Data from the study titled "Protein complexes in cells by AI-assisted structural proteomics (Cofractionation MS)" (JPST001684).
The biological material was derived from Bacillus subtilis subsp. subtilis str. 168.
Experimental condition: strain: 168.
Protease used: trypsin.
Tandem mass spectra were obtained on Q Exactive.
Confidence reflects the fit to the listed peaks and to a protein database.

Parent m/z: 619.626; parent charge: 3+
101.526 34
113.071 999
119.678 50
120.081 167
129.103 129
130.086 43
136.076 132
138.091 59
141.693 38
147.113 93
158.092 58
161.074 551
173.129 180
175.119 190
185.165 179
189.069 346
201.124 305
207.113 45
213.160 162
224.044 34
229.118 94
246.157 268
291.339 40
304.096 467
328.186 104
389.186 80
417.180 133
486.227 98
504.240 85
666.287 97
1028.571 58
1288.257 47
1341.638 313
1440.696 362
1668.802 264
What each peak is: 175.119 is y1, 246.157 is y2, 504.240 is y4, 1341.638 is y12, 1440.696 is y13, 1668.802 is y15, 189.069 is b2, 304.096 is b3, 417.180 is b4, 158.092 is y1-NH3, 486.227 is y4-H2O, 161.074 is a2, 389.186 is a4, 173.129 is VT-CO internal, 185.165 is IV-CO internal, 201.124 is VT internal, 213.160 is IV internal, 229.118 is DI internal, 328.186 is DIV internal
Rank 1: GMDIVIVTTANTDEEAR, carrying a sodium ion in place of a proton (+21.982 Da) at an undetermined site
Assignment confidence: 0.40